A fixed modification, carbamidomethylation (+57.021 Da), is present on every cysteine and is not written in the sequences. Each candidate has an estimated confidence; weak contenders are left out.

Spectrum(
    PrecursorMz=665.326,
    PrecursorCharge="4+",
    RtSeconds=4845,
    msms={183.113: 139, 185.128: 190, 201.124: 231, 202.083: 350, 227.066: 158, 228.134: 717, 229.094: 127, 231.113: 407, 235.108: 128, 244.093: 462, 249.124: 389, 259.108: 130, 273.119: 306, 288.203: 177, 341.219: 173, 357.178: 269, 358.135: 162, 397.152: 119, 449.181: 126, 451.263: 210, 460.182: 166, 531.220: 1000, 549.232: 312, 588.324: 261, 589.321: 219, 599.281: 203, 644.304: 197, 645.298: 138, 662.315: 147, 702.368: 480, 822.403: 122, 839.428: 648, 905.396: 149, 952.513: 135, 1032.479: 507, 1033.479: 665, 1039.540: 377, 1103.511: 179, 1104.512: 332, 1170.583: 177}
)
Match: EFSNAIQDILNNEMSIHNHYIR
Confidence: 99%
Next best: none found
Mods: none
Molecular formula: C115H176N34O37S
Explained intensity: 77%
Cleavages seen: 11 of 21
Residues the ladder does not order: E1-A5, Q7-D8, I9-E13, I21-R22
Explained peaks: 531.220 -> b5-H2O, 228.134 -> int. LN, 839.428 -> y6, 702.368 -> y5, 244.093 -> int. QD, 249.124 -> a2, 1039.540 -> y8, 202.083 -> int. SN, 1104.512 -> b19++, 549.232 -> b5, 273.119 -> int. SNA, 357.178 -> int. IQD, 588.324 -> y4, 201.124 -> int. SI, 451.263 -> y3, 644.304 -> b6-H2O, 185.128 -> int. AI, 288.203 -> y2, 1170.583 -> y9, 341.219 -> int. ILN, 460.182 -> b4-H2O, 358.135 -> int. NNE, 905.396 -> b8, 662.315 -> b6, 183.113 -> int. SI-H2O, 645.298 -> b6-H2O M+1, 952.513 -> y7, 259.108 -> b2-H2O, 235.108 -> int. FS, 229.094 -> int. NN, 822.403 -> y6-NH3

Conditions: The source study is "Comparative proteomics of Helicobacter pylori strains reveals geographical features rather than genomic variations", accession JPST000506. Conditions of this sample: organism: Helicobacter pylori. The protein sample was treated with trypsin for digestion.